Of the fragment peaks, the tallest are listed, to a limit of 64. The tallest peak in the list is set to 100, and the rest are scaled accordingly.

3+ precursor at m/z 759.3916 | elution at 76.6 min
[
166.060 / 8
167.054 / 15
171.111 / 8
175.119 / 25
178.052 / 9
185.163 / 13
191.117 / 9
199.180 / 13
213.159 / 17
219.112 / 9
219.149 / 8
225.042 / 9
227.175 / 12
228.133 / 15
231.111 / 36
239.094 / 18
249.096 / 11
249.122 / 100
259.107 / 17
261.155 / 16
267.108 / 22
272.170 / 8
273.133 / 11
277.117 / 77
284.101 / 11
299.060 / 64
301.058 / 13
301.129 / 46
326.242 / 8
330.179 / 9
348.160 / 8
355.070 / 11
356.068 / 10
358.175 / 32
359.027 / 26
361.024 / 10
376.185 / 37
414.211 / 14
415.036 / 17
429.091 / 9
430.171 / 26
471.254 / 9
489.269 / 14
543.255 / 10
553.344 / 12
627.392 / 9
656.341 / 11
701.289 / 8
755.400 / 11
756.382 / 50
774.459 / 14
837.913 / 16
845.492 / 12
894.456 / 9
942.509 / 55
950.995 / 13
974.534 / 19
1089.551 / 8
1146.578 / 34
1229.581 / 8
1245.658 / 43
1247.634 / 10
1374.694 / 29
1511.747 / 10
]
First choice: EFVLIYHEVGDEAFRPLNK (firm, 99%)
Modified residues: none
Formula: C106H158N26O30
Precursor error: -4.7 ppm
Explained intensity: 64%
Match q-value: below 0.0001
Protein match: Plastocyanin-like domain-containing protein (NITMOv2_3660, A0A0K2GHG0)
Observed mass: 2275.153 Da
Order taken from the database: E1-F2, R15-L17, N18-K19
Matched peaks: 261.155: y2 +NK; 627.392: y5 +RPL; 774.459: y6 +F; 845.492: y7 +A; 974.534: y8 +E; 1089.551: y9 +D; 1146.578: y10 +G; 1245.658: y11 +V; 1374.694: y12 +E; 1511.747: y13 +H; 756.382: y13^2; 837.913: y14^2 +Y; 894.456: y15^2 +I; 950.995: y16^2 +L; 277.117: b2 +EF; 376.185: b3 +V; 489.269: b4 +L; 259.107: b2-H2O; 358.175: b3-H2O; 471.254: b4-H2O; 249.122: a2; 185.163: internal-VL-CO; 191.117: internal-AF-CO; 199.180: internal-LI-CO; 213.159: internal-VL; 219.112: internal-AF; 227.175: internal-LI; 228.133: internal-LN; 249.096: internal-HE-H2O; 267.108: internal-HE; 273.133: internal-YH-CO; 301.129: internal-YH; 326.242: internal-VLI; 414.211: internal-IYH; 430.171: internal-YHE; 543.255: internal-IYHE

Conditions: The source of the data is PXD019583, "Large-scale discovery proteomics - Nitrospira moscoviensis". Material from Nitrospira moscoviensis was analysed. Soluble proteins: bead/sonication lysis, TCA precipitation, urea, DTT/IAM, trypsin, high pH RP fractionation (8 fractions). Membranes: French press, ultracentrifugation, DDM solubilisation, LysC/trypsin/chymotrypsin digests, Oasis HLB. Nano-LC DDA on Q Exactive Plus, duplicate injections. Protein digestion was performed with trypsin.